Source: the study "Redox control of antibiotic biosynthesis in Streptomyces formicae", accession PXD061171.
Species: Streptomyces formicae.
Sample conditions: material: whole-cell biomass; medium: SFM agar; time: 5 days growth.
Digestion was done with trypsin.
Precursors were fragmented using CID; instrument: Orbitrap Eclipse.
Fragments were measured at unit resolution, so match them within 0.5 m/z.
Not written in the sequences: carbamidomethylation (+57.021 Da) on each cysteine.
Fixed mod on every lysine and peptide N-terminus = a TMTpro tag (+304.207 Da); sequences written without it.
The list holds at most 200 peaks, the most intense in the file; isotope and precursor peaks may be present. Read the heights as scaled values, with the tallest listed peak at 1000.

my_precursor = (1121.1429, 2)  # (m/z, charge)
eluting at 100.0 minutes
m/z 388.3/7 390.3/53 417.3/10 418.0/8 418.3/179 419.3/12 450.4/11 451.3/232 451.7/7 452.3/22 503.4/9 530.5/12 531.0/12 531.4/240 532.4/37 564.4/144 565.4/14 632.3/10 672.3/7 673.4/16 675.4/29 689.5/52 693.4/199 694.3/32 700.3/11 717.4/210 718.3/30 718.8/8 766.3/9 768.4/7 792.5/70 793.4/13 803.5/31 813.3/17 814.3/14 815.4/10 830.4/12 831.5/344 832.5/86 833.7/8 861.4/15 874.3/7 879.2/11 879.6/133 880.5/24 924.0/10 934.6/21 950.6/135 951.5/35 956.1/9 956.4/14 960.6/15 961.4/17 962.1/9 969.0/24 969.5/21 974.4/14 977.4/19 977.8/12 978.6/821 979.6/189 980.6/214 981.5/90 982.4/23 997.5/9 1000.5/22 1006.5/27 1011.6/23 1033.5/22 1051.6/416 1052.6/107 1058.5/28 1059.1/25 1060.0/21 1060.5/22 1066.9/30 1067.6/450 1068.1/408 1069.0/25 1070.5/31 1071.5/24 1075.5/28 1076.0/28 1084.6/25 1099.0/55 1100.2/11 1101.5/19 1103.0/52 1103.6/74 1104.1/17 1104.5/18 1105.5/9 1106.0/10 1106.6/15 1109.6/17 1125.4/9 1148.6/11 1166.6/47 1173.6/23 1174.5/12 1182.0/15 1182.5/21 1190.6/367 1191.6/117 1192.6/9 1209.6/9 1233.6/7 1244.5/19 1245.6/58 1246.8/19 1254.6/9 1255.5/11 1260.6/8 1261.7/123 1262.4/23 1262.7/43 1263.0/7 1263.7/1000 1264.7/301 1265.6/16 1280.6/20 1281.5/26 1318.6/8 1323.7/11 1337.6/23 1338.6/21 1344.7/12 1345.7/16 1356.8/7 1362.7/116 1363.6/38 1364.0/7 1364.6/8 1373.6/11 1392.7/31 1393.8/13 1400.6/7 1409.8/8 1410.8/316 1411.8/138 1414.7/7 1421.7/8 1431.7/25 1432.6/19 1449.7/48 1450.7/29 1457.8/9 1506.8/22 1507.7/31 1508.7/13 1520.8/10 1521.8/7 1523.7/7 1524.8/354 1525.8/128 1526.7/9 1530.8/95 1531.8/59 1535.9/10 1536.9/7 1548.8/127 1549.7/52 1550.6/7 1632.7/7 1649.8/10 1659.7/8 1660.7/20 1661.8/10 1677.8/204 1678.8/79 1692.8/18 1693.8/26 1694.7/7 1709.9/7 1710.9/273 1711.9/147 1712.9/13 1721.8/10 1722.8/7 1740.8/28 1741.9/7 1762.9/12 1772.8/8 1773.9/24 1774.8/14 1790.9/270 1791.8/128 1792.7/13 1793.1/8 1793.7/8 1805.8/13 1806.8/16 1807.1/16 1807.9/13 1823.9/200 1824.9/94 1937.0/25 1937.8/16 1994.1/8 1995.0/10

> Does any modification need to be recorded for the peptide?
No, nothing to report.

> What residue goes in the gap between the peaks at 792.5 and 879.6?
Delta = 87.1; match: serine (S) (residue mass 87.0).

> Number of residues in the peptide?
14 residues long.

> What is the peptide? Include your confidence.
- LLWNFPDATSVEIK, near certain

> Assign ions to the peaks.
a1	390.3
b1	418.3
b1 13C	419.3
y1	451.3
b2	531.4
b2 13C	532.4
y2	564.4
y2 13C	565.4
y3-H2O	675.4
a3	689.5
y3	693.4
y3 13C	694.3
b3	717.4
b3 13C	718.3
y4	792.5
y4 13C	793.4
a4	803.5
b4	831.5
b4 13C	832.5
y5	879.6
y5 13C	880.5
a5	950.6
b5	978.6
b5 13C	979.6
y6	980.6
y6 13C	981.5
y7	1051.6
y7 13C	1052.6
b6-NH3	1058.5
b6	1075.5
y8	1166.6
b7-NH3	1173.6
b7-NH3 13C	1174.5
b7	1190.6
b7 13C	1191.6
y9-H2O	1245.6
y9-H2O 13C	1246.8
b8	1261.7
y9	1263.7
y9 13C	1264.7
b9	1362.7
b9 13C	1363.6
y10-H2O	1392.7
y10	1410.8
y10 13C	1411.8
b10-H2O	1431.7
b10-H2O 13C	1432.6
b10	1449.7
b10 13C	1450.7
y11-H2O	1506.8
y11-NH3	1507.7
y11-NH3 13C	1508.7
y11	1524.8
y11 13C	1525.8
b11-H2O	1530.8
b11	1548.8
b11 13C	1549.7
b12-NH3	1660.7
b12-NH3 13C	1661.8
b12	1677.8
b12 13C	1678.8
y12-NH3	1693.8
y12-NH3 13C	1694.7
y12	1710.9
y12 13C	1711.9
b13-NH3	1773.9
b13-NH3 13C	1774.8
b13	1790.9
b13 13C	1791.8
y13	1823.9
y13 13C	1824.9

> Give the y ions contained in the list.
y1, y2, y3, y4, y5, y6, y7, y8, y9, y10, y11, y12 and y13.

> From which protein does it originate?
Choice-of-anchor A family protein (KY5_0764, A0A291Q2F1), residues 297 to 310.

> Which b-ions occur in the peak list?
b1, b2, b3, b4, b5, b6, b7, b8, b9, b10, b11, b12 and b13.